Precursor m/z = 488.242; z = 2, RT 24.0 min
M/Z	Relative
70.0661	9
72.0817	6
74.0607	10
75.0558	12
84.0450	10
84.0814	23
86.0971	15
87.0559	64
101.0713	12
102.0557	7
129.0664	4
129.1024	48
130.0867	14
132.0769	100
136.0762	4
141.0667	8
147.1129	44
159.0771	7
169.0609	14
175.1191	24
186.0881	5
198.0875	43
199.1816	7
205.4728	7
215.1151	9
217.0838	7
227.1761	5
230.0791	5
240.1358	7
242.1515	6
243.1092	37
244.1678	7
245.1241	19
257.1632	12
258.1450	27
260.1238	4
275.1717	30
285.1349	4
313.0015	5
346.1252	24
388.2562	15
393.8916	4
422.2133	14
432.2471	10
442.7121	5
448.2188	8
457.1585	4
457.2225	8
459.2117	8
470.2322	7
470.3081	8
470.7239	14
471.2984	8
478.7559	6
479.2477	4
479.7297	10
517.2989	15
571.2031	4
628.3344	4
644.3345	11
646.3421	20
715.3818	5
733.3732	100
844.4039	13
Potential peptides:
#1 [+57.0215]-GQSEEIQK [75%]
Marked peaks: y1 = 147.1129, y2 = 275.1717, y3 = 388.2562, y4 = 517.2989, y5 = 646.3421, y6 = 733.3732, b2 = 243.1092, y1-H2O = 129.1024, y1-NH3 = 130.0867, y2-H2O = 257.1632, y2-NH3 = 258.1450, y5-H2O = 628.3344, y7-NH3 = 844.4039, y7-H2O^2+ = 422.2133, b5-NH3 = 571.2031, a1 = 87.0559, a2 = 215.1151, prec-NH3^2+ = 479.7297, int SE = 217.0838, int IQ = 242.1515, int SEE = 346.1252, int SEEI = 459.2117, imm(E-H2O) = 84.0450, imm(K-NH3) = 84.0814, imm(L/I) = 86.0971, imm(Q) = 101.0713, imm(E) = 102.0557

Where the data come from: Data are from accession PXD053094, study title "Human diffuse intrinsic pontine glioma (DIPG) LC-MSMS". Derived from Homo sapiens. Conditions of this sample: material: anti-Flag immunoprecipitate from whole-cell lysate; extract: Flag affinity pull-down, SDS-PAGE gel bands. Enzyme: trypsin. The fragmentation method was HCD, and the measurements were made on Q Exactive HF.